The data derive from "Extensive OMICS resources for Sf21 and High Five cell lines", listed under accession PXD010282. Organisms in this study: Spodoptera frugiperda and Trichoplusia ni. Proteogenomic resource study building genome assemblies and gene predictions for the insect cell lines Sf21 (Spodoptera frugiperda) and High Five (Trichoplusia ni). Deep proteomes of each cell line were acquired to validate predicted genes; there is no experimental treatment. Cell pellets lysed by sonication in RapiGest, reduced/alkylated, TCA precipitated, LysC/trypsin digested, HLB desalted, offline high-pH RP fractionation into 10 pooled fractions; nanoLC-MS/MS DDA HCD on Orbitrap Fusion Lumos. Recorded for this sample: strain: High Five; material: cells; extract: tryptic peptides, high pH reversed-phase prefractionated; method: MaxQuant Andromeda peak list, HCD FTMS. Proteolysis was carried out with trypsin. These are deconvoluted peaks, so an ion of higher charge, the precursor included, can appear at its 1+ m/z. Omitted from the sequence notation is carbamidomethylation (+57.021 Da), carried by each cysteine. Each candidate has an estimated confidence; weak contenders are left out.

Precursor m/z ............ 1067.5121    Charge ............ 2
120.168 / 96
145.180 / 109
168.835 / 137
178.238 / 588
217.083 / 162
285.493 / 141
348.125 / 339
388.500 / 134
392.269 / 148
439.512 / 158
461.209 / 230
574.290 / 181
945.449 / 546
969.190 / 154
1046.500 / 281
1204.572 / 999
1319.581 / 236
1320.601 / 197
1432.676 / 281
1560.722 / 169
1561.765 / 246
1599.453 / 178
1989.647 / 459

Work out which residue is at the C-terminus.
R, arginine.

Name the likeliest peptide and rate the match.
TN[+0.9840]MLLQLDGTTPVCEDIGR
Estimated probability: 0.95

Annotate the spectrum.
1204.572: y11
945.449: y8
348.125: b3
1046.500: y9
1432.676: y13
1319.581: y12
461.209: b4
574.290: b5
1560.722: y14
217.083: b2

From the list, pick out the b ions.
b2, b3, b4 and b5.